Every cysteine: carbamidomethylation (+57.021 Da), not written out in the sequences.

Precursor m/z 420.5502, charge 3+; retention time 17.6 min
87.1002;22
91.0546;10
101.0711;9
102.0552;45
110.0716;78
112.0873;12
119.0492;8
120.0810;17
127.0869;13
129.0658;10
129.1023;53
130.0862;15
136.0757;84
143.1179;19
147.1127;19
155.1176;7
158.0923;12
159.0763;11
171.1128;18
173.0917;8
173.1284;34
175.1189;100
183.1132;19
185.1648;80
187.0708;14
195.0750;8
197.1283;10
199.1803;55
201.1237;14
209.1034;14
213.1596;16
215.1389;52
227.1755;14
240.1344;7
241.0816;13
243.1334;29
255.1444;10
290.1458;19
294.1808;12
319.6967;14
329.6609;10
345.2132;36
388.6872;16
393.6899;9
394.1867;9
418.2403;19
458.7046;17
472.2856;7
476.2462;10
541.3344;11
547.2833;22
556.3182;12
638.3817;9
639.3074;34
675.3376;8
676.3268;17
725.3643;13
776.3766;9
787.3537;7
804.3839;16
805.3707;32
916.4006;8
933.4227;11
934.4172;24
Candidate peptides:
  ILGEAHYETAR (99%)
Modifications: none
Molecular formula: C55H86N16O18
Precursor mass error: -1.4 ppm
Bonds covered: 5 of 10
Neutral mass: 1258.629 Da
Annotated peaks: 102.0552 immonium E, 110.0716 immonium H, 112.0873 immonium R-NH3, 136.0757 immonium Y, 158.0923 y1-NH3, 175.1189 y1, 199.1803 a2, 227.1755 b2, 388.6872 y6++, 476.2462 y4, 639.3074 y5

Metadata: Cleavage enzyme: trypsin. Acquired with HCD fragmentation.